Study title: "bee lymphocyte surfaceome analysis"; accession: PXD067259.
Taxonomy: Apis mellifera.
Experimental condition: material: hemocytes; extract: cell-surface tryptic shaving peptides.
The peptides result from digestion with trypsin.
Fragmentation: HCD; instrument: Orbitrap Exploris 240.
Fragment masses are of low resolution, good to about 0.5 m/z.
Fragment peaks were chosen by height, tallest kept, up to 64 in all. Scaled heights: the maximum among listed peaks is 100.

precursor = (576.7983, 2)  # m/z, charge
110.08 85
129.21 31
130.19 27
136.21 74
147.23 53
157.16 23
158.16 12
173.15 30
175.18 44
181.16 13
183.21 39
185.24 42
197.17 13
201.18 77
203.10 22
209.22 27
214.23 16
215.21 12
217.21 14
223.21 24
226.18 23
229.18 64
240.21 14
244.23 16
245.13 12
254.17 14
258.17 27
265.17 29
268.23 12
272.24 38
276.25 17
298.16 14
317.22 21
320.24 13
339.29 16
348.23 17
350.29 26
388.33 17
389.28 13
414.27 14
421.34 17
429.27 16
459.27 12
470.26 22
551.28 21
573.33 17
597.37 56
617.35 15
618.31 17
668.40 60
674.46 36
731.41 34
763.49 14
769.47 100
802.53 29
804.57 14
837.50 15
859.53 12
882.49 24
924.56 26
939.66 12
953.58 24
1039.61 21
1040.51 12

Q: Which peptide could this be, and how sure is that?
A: IDSYTNAAAVK [secure]

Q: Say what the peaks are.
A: y(1)-18 at 129.21; Imm-Y at 136.21; y(1) at 147.23; a(2) at 201.18; b(2) at 229.18; b(3)-18 at 298.16; y(3) at 317.22; y(4) at 388.33; y(5) at 459.27; y(6) at 573.33; y(7) at 674.46; y(8) at 837.50; y(9) at 924.56; y(10) at 1039.61; y(10) isotope at 1040.51

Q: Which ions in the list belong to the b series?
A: b2.

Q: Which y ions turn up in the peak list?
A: y1, y3, y4, y5, y6, y7, y8, y9 and y10.

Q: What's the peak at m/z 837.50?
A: At m/z 837.50 the ion is y(8), which denotes the last 8 residues (YTNAAAVK), charge 1+.